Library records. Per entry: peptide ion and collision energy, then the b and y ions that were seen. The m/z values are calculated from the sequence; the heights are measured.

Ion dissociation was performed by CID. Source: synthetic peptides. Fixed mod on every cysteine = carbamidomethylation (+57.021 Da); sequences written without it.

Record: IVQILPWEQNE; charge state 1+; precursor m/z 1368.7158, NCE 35
454.30=1 [b4] 567.39=4 [b5] 802.34=100 [y6] 850.52=3 [b7] 915.42=23 [y7]
979.56=15 [b8] 1028.50=4 [y8] 1107.62=13 [b9] 1156.56=11 [y9] 1221.66=12 [b10]

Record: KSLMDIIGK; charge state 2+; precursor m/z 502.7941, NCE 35
147.11=1 [y1] 204.13=11 [y2] 216.13=2 [b2] 317.22=6 [y3] 329.22=1 [b3]
401.23=1 [b7^2] 429.74=1 [b8^2] 430.30=25 [y4] 460.26=2 [b4] 545.33=9 [y5]
575.29=15 [b5] 676.37=13 [y6] 688.37=11 [b6] 789.45=28 [y7] 801.45=18 [b7]
858.48=14 [b8] 876.49=100 [y8]

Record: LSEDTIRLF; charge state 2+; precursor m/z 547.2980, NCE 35
166.09=11 [y1] 201.12=32 [b2] 279.17=41 [y2] 325.21=2 [y5^2] 330.17=10 [b3]
408.22=33 [b7^2] 435.27=85 [y3] 445.19=31 [b4] 447.24=15 [y7^2] 464.76=54 [b8^2]
490.76=13 [y8^2] 649.40=66 [y5] 659.32=19 [b6] 764.43=73 [y6] 815.43=79 [b7]
893.47=100 [y7] 928.51=73 [b8] 980.50=31 [y8]

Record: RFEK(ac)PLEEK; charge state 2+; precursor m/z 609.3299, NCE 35
276.16=18 [y2] 302.17=3 [b4^2] 304.18=3 [b2] 350.69=3 [b5^2] 393.22=3 [y6^2]
405.20=6 [y3] 433.22=20 [b3] 471.76=2 [b7^2] 518.28=2 [y4] 536.28=3 [b8^2]
603.32=41 [b4] 615.33=8 [y5] 700.38=1 [b5] 785.44=21 [y6] 813.46=30 [b6]
914.48=6 [y7] 942.50=100 [b7] 1061.55=5 [y8] 1071.55=41 [b8]

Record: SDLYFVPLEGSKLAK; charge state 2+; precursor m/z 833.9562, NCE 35
316.15=4 [b3] 471.78=1 [y9^2] 479.21=4 [b4] 521.32=2 [y10^2] 594.85=3 [y11^2]
603.38=5 [y6] 626.28=11 [b5] 676.38=7 [y12^2] 725.35=12 [b6] 732.43=12 [y7]
732.93=6 [y13^2] 790.44=1 [y14^2] 845.51=1 [y8] 942.56=100 [y9] 1041.63=25 [y10]
1064.53=2 [b9] 1188.70=18 [y11] 1351.76=3 [y12]

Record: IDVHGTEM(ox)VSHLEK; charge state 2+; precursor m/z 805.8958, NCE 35
276.16=2 [y2] 389.24=5 [y3] 465.25=10 [b4] 522.27=4 [b5] 526.30=5 [y4]
573.78=2 [y10^2] 611.78=5 [b11^2] 613.33=10 [y5] 623.31=5 [b6] 642.31=39 [y11^2]
668.32=6 [b12^2] 691.84=100 [y12^2] 712.40=5 [y6] 732.84=32 [b13^2] 749.35=5 [y13^2]
752.36=6 [b7] 859.43=5 [y7] 899.39=2 [b8] 988.48=6 [y8] 998.46=7 [b9]
1085.49=4 [b10] 1089.52=7 [y9] 1146.55=40 [y10] 1222.55=5 [b11] 1283.60=2 [y11]
1335.64=5 [b12] 1464.68=1 [b13]

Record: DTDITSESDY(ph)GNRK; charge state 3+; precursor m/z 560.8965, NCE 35
217.08=10 [b2] 332.11=10 [b3] 359.16=4 [y5^2] 416.67=1 [y6^2] 417.26=7 [y3]
445.19=11 [b4] 460.19=6 [y7^2] 474.28=3 [y4] 524.71=9 [y8^2] 546.24=9 [b5]
568.22=6 [y9^2] 618.75=87 [y10^2] 633.27=1 [b6] 675.29=38 [y11^2] 717.31=2 [y5]
732.80=100 [y12^2] 762.32=2 [b7] 783.33=1 [y13^2]

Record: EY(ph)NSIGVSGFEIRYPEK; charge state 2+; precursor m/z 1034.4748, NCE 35
373.08=27 [b2] 487.12=7 [b3] 536.27=15 [y4] 541.29=3 [y8^2] 569.80=3 [y9^2]
574.15=8 [b4] 613.31=4 [y10^2] 662.85=5 [y11^2] 687.24=11 [b5] 691.36=17 [y12^2]
692.37=32 [y5] 744.26=3 [b6] 747.90=21 [y13^2] 766.84=4 [b13^2] 791.42=15 [y14^2]
805.46=26 [y6] 843.33=13 [b7] 848.37=16 [b14^2] 896.90=10 [b15^2] 930.36=10 [b8]
934.50=37 [y7] 961.42=22 [b16^2] 969.95=17 [y16^2] 987.38=7 [b9] 1081.57=10 [y8]
1134.45=3 [b10] 1138.59=29 [y9] 1225.62=100 [y10] 1263.49=5 [b11] 1324.69=15 [y11]
1376.58=3 [b12] 1381.71=62 [y12] 1494.80=7 [y13] 1532.68=6 [b13] 1581.83=4 [y14]
1695.87=13 [y15] 1792.79=3 [b15] 1921.84=7 [b16]